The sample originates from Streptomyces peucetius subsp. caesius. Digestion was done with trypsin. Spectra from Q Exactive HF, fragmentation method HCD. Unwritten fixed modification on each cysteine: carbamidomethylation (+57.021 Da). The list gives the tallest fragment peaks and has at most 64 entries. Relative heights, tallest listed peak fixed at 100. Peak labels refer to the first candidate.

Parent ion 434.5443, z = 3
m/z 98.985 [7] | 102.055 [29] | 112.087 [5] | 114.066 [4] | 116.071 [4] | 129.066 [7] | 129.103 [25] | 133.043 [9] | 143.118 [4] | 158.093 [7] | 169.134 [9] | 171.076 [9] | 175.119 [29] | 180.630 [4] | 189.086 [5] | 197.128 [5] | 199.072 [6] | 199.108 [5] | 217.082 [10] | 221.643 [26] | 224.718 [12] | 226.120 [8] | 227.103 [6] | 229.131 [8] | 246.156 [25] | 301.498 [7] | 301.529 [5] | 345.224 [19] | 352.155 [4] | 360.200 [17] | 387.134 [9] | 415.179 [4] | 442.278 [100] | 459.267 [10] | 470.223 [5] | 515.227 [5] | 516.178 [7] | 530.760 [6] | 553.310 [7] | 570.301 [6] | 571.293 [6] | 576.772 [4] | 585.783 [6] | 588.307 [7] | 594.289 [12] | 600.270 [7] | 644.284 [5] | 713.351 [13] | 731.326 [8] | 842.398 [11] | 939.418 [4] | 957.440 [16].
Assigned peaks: 175.12 -> y1+; 246.16 -> y2+; 345.22 -> y3+; 442.28 -> y4+; 221.64 -> y4++; 957.44 -> y8+; 217.08 -> b2+; 158.09 -> y1-NH3+; 229.13 -> y2-NH3+; 553.31 -> y5-H2O+; 470.22 -> y8-H2O++; 199.07 -> b2-H2O+; 189.09 -> a2+; 169.13 -> int. PV-CO; 197.13 -> int. PV; 199.11 -> int. PE-CO; 227.10 -> int. PE; 387.13 -> int. PEC; 515.23 -> int. KPEC; 516.18 -> int. PECE; 102.06 -> imm. E; 112.09 -> imm. R-NH3; 133.04 -> imm. C(cam)
Candidates:
#1 TDKPECEPVAR	0.99
Chemical formula: C53H88N16O20S
Mass error: +2.2 ppm
Intensity explained: 61%
Bonds covered: 6 of 10
Stretches of unproven order: T1-D2, P4-E7